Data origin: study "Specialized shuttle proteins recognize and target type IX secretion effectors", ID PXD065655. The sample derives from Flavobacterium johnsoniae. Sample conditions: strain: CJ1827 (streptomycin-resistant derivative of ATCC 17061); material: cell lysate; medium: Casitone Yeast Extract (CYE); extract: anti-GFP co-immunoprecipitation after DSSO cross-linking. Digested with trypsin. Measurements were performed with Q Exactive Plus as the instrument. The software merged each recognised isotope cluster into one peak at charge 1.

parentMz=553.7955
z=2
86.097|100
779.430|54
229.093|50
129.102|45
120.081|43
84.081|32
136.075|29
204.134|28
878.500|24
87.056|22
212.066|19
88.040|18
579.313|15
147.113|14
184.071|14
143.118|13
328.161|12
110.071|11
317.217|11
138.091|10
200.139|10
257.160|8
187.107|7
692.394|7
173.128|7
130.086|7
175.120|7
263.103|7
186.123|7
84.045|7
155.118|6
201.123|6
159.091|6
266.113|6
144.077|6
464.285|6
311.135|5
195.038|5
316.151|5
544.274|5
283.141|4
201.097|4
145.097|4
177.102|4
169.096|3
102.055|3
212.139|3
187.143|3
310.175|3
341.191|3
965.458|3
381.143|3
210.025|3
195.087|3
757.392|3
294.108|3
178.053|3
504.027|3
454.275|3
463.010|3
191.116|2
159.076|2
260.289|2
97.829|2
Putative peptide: no confident match
Neutral mass: 1105.576 Da